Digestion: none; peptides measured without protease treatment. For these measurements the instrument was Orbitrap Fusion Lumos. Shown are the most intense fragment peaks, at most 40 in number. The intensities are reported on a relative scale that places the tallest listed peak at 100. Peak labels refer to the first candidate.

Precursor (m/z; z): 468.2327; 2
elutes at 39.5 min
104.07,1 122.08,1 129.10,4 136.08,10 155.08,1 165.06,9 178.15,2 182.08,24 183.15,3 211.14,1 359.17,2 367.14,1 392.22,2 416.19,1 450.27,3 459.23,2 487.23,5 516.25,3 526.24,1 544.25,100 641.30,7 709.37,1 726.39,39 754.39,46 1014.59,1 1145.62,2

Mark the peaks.
y1 182.08 | y3 392.22 | b3 359.17 | b4 416.19 | b5 487.23 | b6 544.25 | b7 641.30 | b8 754.39 | b6-H2O 526.24 | a6 516.25 | a8 726.39 | prec-H2O 2+ 459.23 | internal-GP 155.08 | internal-PL-CO 183.15 | internal-PL 211.14 | Imm-Y 136.08

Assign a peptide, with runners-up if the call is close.
RSDGAGPLY 99%

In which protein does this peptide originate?
Ubiquinone biosynthesis protein COQ4 homolog, mitochondrial (COQ4, Q9Y3A0), residues 30 to 38.

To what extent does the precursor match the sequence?
m/z calculated: 468.2327. Resulting error: 0.0 ppm.

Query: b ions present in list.
b3, b4, b5, b6, b7 and b8.